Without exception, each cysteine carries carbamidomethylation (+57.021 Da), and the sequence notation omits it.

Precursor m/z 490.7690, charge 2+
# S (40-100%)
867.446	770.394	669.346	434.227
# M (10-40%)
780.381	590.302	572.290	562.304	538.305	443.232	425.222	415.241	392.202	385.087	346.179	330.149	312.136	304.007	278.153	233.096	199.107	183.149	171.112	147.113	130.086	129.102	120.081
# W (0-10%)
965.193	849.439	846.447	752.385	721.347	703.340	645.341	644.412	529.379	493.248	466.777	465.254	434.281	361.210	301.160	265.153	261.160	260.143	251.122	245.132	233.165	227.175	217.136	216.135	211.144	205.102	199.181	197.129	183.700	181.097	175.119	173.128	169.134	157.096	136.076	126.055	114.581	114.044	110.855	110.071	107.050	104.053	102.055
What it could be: {"IPTMLFMK": "99%"}
Mods: none
Mass error: -0.0 ppm
Bond coverage: 7 of 7
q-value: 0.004
Protein: Thioredoxin (trxA_2, A0AAI8QGS0)
Position in protein: 73-80
Protein's organism: Helicobacter cinaedi
Cleavage: one end was not made by the enzyme
Order taken from the database: none
Peaks accounted for: 770.394 y6, 434.227 y7²⁺, 867.446 y7, 669.346 y5, 425.222 y3, 147.113 y1, 129.102 y1-H2O, 538.305 y4, 199.107 internal-PT, 443.232 b4, 171.112 internal-PT-CO, 278.153 y2, 330.149 internal-PTM, 346.179 internal-TML, 590.302 internal-PTMLF, 120.081 immonium F, 130.086 y1-NH3, 312.136 internal-PTM-H2O, 183.149 a2, 392.202 internal-MLF, 233.096 internal-TM, 415.241 a4, 493.248 internal-TMLF, 181.097 internal-PT-H2O, 104.053 immonium M, 261.160 internal-LF, 211.144 b2, 245.132 internal-ML, 260.143 y2-H2O, 217.136 internal-ML-CO, 205.102 internal-TM-CO, 752.385 y6-H2O, 849.439 y7-H2O, 233.165 internal-LF-CO

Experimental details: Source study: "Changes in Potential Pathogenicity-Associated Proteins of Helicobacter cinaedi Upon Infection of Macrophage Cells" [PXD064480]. Biological source: Helicobacter cinaedi CCUG 18818 = ATCC BAA-847. Sample details: strain: ATCC BAA-847. Digestion enzyme: trypsin. Instrument: Q Exactive HF.